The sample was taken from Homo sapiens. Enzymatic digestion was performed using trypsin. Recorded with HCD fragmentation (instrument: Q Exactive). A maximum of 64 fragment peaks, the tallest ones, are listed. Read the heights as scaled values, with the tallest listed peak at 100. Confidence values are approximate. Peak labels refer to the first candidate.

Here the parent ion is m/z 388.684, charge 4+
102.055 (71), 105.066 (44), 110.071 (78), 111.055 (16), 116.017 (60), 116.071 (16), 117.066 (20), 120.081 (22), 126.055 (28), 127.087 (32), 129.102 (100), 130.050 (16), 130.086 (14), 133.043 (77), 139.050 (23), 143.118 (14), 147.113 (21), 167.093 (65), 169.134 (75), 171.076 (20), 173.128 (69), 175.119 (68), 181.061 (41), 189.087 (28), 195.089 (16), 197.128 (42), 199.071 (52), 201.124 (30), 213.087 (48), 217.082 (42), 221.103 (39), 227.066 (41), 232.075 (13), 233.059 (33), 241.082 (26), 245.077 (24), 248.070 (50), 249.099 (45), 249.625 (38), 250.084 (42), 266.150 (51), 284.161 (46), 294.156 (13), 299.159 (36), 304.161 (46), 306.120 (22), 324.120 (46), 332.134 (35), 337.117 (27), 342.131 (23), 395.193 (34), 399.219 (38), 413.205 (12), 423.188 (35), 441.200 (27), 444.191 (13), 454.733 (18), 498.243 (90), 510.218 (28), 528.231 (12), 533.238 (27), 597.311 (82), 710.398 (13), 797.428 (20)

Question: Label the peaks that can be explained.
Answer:
175.119 → y1 +R
304.161 → y2 +E
498.243 → y3 +H[+57.0215]
249.625 → y3^2
597.311 → y4 +V
299.159 → y4^2
710.398 → y5 +I
797.428 → y6 +S
399.219 → y6^2
454.733 → y7-H2O^2
199.071 → b2-NH3
102.055 → imm(E)
110.071 → imm(H)

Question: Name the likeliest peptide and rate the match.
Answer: SQHGESESIVH[+57.0215]ER (90%)

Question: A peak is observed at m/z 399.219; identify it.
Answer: It is y6^2 at m/z 399.219: the last 6 residues (SIVHER), charge 2+.

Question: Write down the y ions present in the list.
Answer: y1, y2, y3, y4, y5 and y6.